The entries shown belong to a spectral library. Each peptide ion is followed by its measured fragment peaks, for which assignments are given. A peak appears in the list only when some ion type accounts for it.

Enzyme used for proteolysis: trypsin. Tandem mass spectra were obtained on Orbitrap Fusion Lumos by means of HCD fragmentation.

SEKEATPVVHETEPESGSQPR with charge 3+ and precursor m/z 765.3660
1. peak 110.072 24.1 Imm-H
2. peak 169.133 6.1 int PV-CO
3. peak 189.085 13.0 a2
4. peak 197.128 5.8 int PV
5. peak 217.081 6.4 b2
6. peak 240.133 14.2 int EK-H2O
7. peak 258.144 6.4 int EK
8. peak 267.107 9.0 int HE
9. peak 296.196 6.0 int PVV
10. peak 429.210 8.6 y8++
11. peak 456.206 6.6 b4-H2O
12. peak 474.219 15.6 b4
13. peak 497.202 6.5 int HETE
14. peak 539.788 5.9 b10++
15. peak 544.282 7.0 y5
16. peak 628.294 8.3 b6-H2O
17. peak 631.318 17.2 y6
18. peak 646.305 13.1 b6
19. peak 668.306 9.1 y12-H2O++
20. peak 668.796 7.4 y12-NH3++
21. peak 677.307 20.3 y12++
22. peak 726.842 6.2 y13++
23. peak 760.360 11.0 y7
24. peak 824.896 34.4 y15++
25. peak 842.428 5.8 b8
26. peak 857.409 100.0 y8
27. peak 866.420 6.8 y16-H2O++
28. peak 902.435 7.8 y17-NH3++
29. peak 910.941 8.8 y17++
30. peak 923.485 6.4 b9-H2O
31. peak 941.482 12.5 b9
32. peak 966.445 9.6 y18-H2O++
33. peak 966.965 7.1 y18-NH3++
34. peak 975.452 20.8 y18++
35. peak 986.448 21.0 y9
36. peak 1087.498 56.6 y10
37. peak 1198.538 6.6 y11-H2O
38. peak 1216.542 34.8 y11
39. peak 1353.609 34.1 y12
40. peak 1452.685 8.0 y13
Confidence in the match: 99%